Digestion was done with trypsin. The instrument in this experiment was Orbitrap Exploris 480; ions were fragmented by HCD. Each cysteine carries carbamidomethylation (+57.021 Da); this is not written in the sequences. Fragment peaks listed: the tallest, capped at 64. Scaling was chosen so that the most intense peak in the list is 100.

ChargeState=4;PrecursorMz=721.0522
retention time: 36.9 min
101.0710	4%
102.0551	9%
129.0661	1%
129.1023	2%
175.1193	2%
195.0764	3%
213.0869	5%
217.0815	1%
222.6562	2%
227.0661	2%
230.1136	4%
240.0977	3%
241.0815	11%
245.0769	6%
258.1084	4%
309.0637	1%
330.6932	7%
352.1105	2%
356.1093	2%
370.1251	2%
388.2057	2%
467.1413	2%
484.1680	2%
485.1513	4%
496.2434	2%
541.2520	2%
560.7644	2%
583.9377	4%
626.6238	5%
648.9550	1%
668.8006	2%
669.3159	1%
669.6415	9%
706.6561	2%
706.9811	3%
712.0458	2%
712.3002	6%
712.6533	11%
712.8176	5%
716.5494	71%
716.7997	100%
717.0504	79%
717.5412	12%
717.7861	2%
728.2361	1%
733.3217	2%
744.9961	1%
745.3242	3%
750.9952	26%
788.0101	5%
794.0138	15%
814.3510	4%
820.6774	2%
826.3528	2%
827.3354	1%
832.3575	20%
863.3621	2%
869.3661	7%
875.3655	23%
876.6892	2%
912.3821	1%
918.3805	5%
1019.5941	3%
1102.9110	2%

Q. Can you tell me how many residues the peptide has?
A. It contains 23 residues.

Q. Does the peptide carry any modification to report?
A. No modifications to list.

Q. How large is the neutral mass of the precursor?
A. 2880.180 Da, the result of (m/z minus 1.00728) times 4.

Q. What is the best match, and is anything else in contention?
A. QEEDEDEEQQRESEESEDSELRR
Reliability: very strong

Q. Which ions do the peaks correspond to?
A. 716.7997 = p-NH3++++ | 717.0504 = p-NH3++++ M+1 | 716.5494 = p-H2O++++ | 750.9952 = y18+++ | 875.3655 = y21+++ | 832.3575 = y20+++ | 794.0138 = y19+++ | 712.6533 = y17+++ | 241.0815 = b2-NH3 | 669.6415 = y16+++ | 102.0551 = imm(E) | 330.6932 = y5++ | 245.0769 = ED internal | 626.6238 = y15+++ | 918.3805 = y22+++ | 258.1084 = b2 | 230.1136 = a2 | 485.1513 = b4-NH3 | 583.9377 = y14+++ | 101.0710 = a1 | 240.0977 = b2-H2O | 370.1251 = b3-NH3 | 541.2520 = y13+++ | 175.1193 = y1 | 496.2434 = y8++ | 668.8006 = y11++ | 560.7644 = y9++ | 227.0661 = ED-H2O internal | 222.6562 = y3++ | 388.2057 = y6++ | 733.3217 = y12++ | 484.1680 = b4-H2O | 728.2361 = b6-H2O | 217.0815 = ES internal

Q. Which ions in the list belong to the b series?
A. b2.

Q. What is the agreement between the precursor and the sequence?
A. The theoretical m/z is 721.0514, which gives an error of +1.1 ppm.

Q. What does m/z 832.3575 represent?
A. m/z 832.3575 is y20+++: the last 20 residues (DEDEEQQRESEESEDSELRR), charge 3+.

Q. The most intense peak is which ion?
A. m/z 716.7997 is due to p-NH3++++, that is, the whole peptide after loss of ammonia.